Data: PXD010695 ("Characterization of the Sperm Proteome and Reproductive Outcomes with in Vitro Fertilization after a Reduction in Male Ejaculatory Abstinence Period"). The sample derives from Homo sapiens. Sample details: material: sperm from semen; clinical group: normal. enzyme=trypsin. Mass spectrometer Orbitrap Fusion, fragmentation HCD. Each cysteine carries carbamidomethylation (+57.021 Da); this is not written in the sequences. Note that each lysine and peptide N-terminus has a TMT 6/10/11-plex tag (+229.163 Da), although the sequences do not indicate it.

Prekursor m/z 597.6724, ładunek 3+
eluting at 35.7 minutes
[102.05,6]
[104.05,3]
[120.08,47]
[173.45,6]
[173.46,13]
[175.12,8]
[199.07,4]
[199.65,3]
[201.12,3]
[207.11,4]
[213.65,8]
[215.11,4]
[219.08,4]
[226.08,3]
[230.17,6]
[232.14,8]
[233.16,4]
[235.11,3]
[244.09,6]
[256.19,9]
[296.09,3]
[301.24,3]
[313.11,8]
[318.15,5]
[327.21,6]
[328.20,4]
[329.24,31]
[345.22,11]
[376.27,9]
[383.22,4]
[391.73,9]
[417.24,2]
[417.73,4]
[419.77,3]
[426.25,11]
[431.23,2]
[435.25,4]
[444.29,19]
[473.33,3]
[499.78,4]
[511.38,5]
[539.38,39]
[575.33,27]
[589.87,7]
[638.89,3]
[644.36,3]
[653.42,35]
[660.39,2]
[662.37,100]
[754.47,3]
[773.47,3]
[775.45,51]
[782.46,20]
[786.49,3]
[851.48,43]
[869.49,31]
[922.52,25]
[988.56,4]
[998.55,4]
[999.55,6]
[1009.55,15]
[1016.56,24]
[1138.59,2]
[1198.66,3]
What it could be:
  VPINESFISMVIGR (confidence 0.99)
PTMs: only the fixed ones; Elemental formula: C78[13C]4H136N19[15N]O22S; Calculated mass: 1789.9963 Da; Precursor mass error: -0.5 ppm; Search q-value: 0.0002; Protein's organism: Homo sapiens; Precursor neutral mass: 1789.995 Da; Order not shown by the fragments: P2-I3
Peak assignments:
102.05	imm. E
104.05	imm. M
120.08	imm. F
175.12	y1
201.12	internal IS
207.11	internal SF-CO
215.11	y2-NH3
219.08	internal SM
226.08	internal NE-H2O
230.17	cleaved tag
232.14	y2
235.11	internal SF
244.09	internal NE
301.24	a1
318.15	internal SMV
327.21	y3-H2O
328.20	y3-NH3
329.24	b1
345.22	y3
431.23	internal ISMV
444.29	y4
511.38	a3
539.38	b3
575.33	y5
644.36	y6-H2O
653.42	b4
662.37	y6
754.47	a5
775.45	y7
782.46	b5
851.48	b6-H2O
869.49	b6
922.52	y8
988.56	a7
998.55	b7-H2O
1009.55	y9
1016.56	b7
1138.59	y10
1198.66	b9-H2O